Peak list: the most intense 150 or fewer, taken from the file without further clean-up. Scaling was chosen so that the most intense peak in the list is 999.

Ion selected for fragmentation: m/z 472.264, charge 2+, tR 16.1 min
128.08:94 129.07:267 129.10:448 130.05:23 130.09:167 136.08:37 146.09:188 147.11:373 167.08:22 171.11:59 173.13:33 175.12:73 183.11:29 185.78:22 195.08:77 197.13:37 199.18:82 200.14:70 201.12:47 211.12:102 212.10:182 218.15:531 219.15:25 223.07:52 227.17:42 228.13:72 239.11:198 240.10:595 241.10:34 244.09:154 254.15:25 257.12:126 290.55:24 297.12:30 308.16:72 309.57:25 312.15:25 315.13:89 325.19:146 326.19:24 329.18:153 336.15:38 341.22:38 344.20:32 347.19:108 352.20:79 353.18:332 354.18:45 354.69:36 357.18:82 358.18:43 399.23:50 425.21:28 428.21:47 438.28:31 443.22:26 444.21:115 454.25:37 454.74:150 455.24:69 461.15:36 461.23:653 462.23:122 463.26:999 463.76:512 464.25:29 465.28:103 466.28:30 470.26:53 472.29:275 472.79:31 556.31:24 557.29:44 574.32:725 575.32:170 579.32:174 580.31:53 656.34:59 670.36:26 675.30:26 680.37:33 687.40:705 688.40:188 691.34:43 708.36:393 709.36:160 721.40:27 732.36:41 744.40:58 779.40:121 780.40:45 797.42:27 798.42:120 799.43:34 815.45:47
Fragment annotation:
precursor-H2O++	463.26
y5	574.32
y6	687.40
y4	461.23
b2-NH3	240.10
y2	218.15
precursor-H2O++ M+1	463.76
y1-H2O	129.10
b6-H2O	708.36
y1	147.11
b3-NH3	353.18
b2-H2O	239.11
y6 M+1	688.40
b5-H2O	579.32
y5 M+1	575.32
y1-NH3	130.09
b6-H2O M+1	709.36
internal NE	244.09
y3-H2O	329.18
b2	257.12
y4 M+1	462.23
b7-H2O	779.40
y7-NH3	798.42
y4-NH3	444.21
y3	347.19
b4-H2O	465.28
internal NEA	315.13
internal LNE	357.18
internal LL-CO	199.18
b3-H2O	352.20
internal LN	228.13
y2-H2O	200.14
internal LLNE	470.26
b5-NH3	580.31
y7-H2O++	399.23
y7	815.45
y2-NH3	201.12
b7-H2O M+1	780.40
b3-NH3 M+1	354.18
y5-NH3	557.29
internal LNE M+1	358.18
internal LL	227.17
y7-NH3 M+1	799.43
b2-NH3 M+1	241.10
y6++	344.20
b4-H2O M+1	466.28
internal NEA-H2O	297.12
y4-H2O	443.22
y2 M+1	219.15
y5-H2O	556.31
Best candidate: QQLLNEAK (confidence 99%)
PTMs: none | Cleavages seen: 7 of 7 | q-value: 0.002 | Precursor neutral mass: 942.513 Da | Order taken from the database: none

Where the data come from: Proteins were cut into peptides with trypsin. Acquisition: HCD on Orbitrap Exploris 480.